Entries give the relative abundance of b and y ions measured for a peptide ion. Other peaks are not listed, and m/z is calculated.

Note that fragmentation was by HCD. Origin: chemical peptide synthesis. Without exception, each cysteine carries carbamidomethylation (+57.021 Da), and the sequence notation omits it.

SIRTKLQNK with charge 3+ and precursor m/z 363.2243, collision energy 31
* 147.113/392 <y1>
* 195.111/118 <y3(2+)>
* 201.123/215 <b2>
* 251.653/118 <y4(2+)>
* 261.156/607 <y2>
* 293.687/98 <b5(2+)>
* 350.229/372 <b6(2+)>
* 357.224/529 <b3>
* 389.214/294 <y3>
* 414.259/137 <b7(2+)>
* 444.275/646 <y7(2+)>
* 458.272/274 <b4>
* 471.280/157 <b8(2+)>
* 500.817/353 <y8(2+)>
* 502.298/529 <y4>
* 586.367/999 <b5>
* 699.451/118 <b6>
* 827.510/98 <b7>

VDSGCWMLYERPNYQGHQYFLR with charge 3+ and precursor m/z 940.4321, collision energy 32
* 175.119/224 <y1>
* 215.103/336 <b2>
* 288.203/20 <y2>
* 302.135/71 <b3>
* 359.156/20 <b4>
* 435.271/31 <y3>
* 519.187/61 <b5>
* 598.335/82 <y4>
* 705.266/31 <b6>
* 711.849/92 <y11(2+)>
* 726.393/92 <y5>
* 789.900/296 <y12(2+)>
* 836.307/20 <b7>
* 854.421/306 <y13(2+)>
* 863.452/51 <y6>
* 920.474/153 <y7>
* 935.953/754 <y14(2+)>
* 992.495/897 <y15(2+)>
* 1048.532/71 <y8>
* 1058.015/999 <y16(2+)>
* 1151.055/846 <y17(2+)>
* 1211.596/41 <y9>
* 1231.070/173 <y18(2+)>
* 1259.581/194 <y19(2+)>
* 1303.097/336 <y20(2+)>
* 1360.610/275 <y21(2+)>
* 1397.598/20 <b11>
* 1422.691/194 <y11>

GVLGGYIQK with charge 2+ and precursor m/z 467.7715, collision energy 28
* 147.113/120 <y1>
* 157.097/220 <b2>
* 270.181/50 <b3>
* 275.171/120 <y2>
* 327.203/20 <b4>
* 388.255/60 <y3>
* 389.727/170 <y7(2+)>
* 551.319/30 <y4>
* 608.340/210 <y5>
* 665.362/999 <y6>
* 778.446/749 <y7>

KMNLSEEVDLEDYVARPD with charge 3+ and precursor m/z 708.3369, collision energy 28
* 134.045/30 <y1>
* 231.098/949 <y2>
* 387.199/240 <y3>
* 416.697/70 <b7(2+)>
* 458.236/669 <y4>
* 487.270/100 <b4>
* 523.745/110 <b9(2+)>
* 557.304/589 <y5>
* 574.302/80 <b5>
* 580.287/70 <b10(2+)>
* 702.322/160 <b12(2+)>
* 703.344/130 <b6>
* 720.367/350 <y6>
* 832.387/310 <b7>
* 833.387/60 <b14(2+)>
* 835.394/649 <y7>
* 931.455/230 <b8>
* 946.957/999 <b16(2+)>
* 964.437/290 <y8>
* 1046.482/500 <b9>
* 1077.521/50 <y9>
* 1159.566/170 <b10>
* 1192.548/60 <y10>
* 1403.636/130 <b12>

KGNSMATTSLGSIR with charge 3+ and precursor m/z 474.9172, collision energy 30
* 175.119/90 <y1>
* 273.174/30 <y5(2+)>
* 288.203/20 <y2>
* 295.142/30 <b6(2+)>
* 345.666/40 <b7(2+)>
* 375.235/70 <y3>
* 432.257/999 <y4>
* 518.239/90 <b5>
* 545.341/310 <y5>
* 589.276/200 <b6>
* 632.373/330 <y6>
* 690.324/90 <b7>
* 733.420/130 <y7>
* 791.372/40 <b8>
* 834.468/30 <y8>
* 878.404/100 <b9>

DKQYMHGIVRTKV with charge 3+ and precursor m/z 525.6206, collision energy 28
* 118.086/176 <y1>
* 244.129/264 <b2>
* 246.181/59 <y2>
* 372.188/118 <b3>
* 386.756/88 <y7(2+)>
* 402.179/176 <b6(2+)>
* 430.690/88 <b7(2+)>
* 455.285/353 <y8(2+)>
* 503.330/59 <y4>
* 520.805/147 <y9(2+)>
* 535.251/59 <b4>
* 602.337/500 <y10(2+)>
* 666.366/999 <y11(2+)>
* 715.482/88 <y6>
* 729.388/147 <b12(2+)>
* 772.504/441 <y7>
* 909.563/88 <y8>

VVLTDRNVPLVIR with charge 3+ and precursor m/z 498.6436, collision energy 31
* 175.119/40 <y1>
* 199.144/120 <b2>
* 299.208/50 <y5(2+)>
* 387.271/30 <y3>
* 483.814/30 <y8(2+)>
* 500.355/20 <y4>
* 541.327/30 <y9(2+)>
* 591.851/170 <y10(2+)>
* 597.408/140 <y5>
* 648.393/999 <y11(2+)>
* 697.928/180 <y12(2+)>
* 798.447/50 <b7>
* 897.515/20 <b8>

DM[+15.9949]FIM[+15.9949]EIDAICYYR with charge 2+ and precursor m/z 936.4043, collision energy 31
* 175.119/130 <y1>
* 263.070/999 <b2>
* 338.182/110 <y2>
* 410.138/779 <b3>
* 501.246/160 <y3>
* 523.222/170 <b4>
* 661.276/470 <y4>
* 670.258/80 <b5>
* 774.360/200 <y5>
* 799.300/70 <b6>
* 845.397/490 <y6>
* 960.424/739 <y7>
* 1073.508/420 <y8>
* 1202.551/460 <y9>
* 1349.586/350 <y10>
* 1462.671/50 <y11>

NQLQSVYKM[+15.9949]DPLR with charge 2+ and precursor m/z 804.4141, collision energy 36
* 175.119/190 <y1>
* 243.109/699 <b2>
* 356.193/280 <b3>
* 385.256/999 <y3>
* 469.742/20 <y7(2+)>
* 500.283/60 <y4>
* 562.792/30 <y9(2+)>
* 571.283/30 <b5>
* 647.318/20 <y5>
* 775.413/60 <y6>
* 938.476/150 <y7>
* 1037.545/60 <y8>
* 1124.577/180 <y9>
* 1252.635/60 <y10>
* 1365.719/70 <y11>

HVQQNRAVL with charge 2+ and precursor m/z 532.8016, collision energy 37
* 132.102/10 <y1>
* 237.135/450 <b2>
* 365.193/20 <b3>
* 382.202/120 <b6(2+)>
* 417.720/80 <b7(2+)>
* 458.309/20 <y4>
* 467.254/50 <b8(2+)>
* 572.352/70 <y5>
* 607.295/10 <b5>
* 700.410/150 <y6>
* 828.469/999 <y7>
* 927.537/609 <y8>

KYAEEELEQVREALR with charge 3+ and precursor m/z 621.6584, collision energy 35
* 175.119/160 <y1>
* 288.203/10 <y2>
* 292.166/50 <b2>
* 359.240/60 <y3>
* 363.203/20 <b3>
* 436.259/90 <y7(2+)>
* 488.283/40 <y4>
* 500.780/20 <y8(2+)>
* 557.322/130 <y9(2+)>
* 621.844/130 <y10(2+)>
* 686.365/210 <y11(2+)>
* 750.330/10 <b6>
* 750.886/250 <y12(2+)>
* 786.405/999 <y13(2+)>
* 867.936/839 <y14(2+)>

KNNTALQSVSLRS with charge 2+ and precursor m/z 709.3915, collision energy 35
* 106.050/26 <y1>
* 243.145/282 <b2>
* 262.151/103 <y2>
* 357.188/103 <b3>
* 375.235/154 <y3>
* 458.236/51 <b4>
* 462.267/384 <y4>
* 522.278/51 <b10(2+)>
* 529.273/103 <b5>
* 561.336/256 <y5>
* 642.357/128 <b6>
* 648.367/871 <y6>
* 656.870/77 <b12(2+)>
* 770.416/26 <b7>
* 776.426/923 <y7>
* 889.510/973 <y8>
* 960.547/999 <y9>
* 1061.595/512 <y10>
* 1175.638/641 <y11>
* 1289.681/666 <y12>

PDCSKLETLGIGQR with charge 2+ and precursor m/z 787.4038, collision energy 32
* 175.119/190 <y1>
* 213.087/190 <b2>
* 360.199/238 <y3>
* 373.118/333 <b3>
* 460.150/190 <b4>
* 530.305/476 <y5>
* 588.245/190 <b5>
* 643.389/143 <y6>
* 681.364/571 <y12(2+)>
* 701.329/238 <b6>
* 738.877/238 <y13(2+)>
* 744.436/428 <y7>
* 830.371/48 <b7>
* 873.479/666 <y8>
* 986.563/999 <y9>
* 1114.658/238 <y10>
* 1201.690/190 <y11>

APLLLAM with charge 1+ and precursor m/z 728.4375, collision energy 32
* 169.097/300 <b2>
* 221.095/90 <y2>
* 282.181/999 <b3>
* 395.265/949 <b4>
* 508.349/579 <b5>
* 579.386/210 <b6>
* 657.400/60 <y6>